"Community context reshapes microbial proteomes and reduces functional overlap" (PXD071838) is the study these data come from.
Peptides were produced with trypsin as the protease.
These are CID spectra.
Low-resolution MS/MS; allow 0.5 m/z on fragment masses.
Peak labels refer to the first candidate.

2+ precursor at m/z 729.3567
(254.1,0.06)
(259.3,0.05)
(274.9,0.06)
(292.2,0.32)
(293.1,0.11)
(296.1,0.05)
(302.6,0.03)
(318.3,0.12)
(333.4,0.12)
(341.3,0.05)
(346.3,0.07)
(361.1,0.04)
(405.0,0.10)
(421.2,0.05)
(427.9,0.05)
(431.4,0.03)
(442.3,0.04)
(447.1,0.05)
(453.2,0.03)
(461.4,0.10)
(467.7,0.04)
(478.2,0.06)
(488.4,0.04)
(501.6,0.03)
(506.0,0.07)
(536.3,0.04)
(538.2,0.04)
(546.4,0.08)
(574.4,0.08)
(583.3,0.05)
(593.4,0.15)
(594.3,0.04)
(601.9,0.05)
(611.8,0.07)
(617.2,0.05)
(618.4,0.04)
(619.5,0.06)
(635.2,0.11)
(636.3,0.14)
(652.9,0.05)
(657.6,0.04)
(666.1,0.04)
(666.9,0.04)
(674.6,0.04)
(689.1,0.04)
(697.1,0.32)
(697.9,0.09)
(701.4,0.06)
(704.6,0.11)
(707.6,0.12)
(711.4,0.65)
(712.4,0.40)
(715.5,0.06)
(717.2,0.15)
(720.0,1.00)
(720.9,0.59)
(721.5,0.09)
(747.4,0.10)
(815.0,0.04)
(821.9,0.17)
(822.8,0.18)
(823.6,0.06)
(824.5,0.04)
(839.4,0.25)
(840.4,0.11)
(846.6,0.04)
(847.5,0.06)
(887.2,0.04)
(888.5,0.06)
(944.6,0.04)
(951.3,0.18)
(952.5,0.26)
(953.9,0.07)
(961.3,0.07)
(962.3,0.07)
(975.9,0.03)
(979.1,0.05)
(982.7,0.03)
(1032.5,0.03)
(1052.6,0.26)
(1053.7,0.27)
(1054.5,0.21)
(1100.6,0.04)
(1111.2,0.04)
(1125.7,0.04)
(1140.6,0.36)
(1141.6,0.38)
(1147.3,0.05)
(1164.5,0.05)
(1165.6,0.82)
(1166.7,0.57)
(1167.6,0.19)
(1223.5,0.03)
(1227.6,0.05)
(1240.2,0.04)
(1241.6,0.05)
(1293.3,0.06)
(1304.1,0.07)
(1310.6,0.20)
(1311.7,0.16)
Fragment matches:
y_3	333.4
y_4	461.4
y_6	711.4
y_7	839.4
y_8	952.5
y_9	1053.7
y_10	1140.6
y_12	1310.6
b_3	318.3
b_4	405.0
b_7	747.4
b_10	1125.7
a_5	478.2
parent-H2O(2+)	720.0
y_7 iso1	840.4
y_9 iso1	1054.5
y_12 iso1	1311.7
Proposed peptide: M(+15.99)GISTLQSYQSAR (99%)
Modified residues: oxidation on M1; Chemical formula: C60H100N18O22S; Monoisotopic mass: 1456.6980 Da; Error: +0.6 ppm; Matched intensity: 33%; Bond coverage: 8 of 12; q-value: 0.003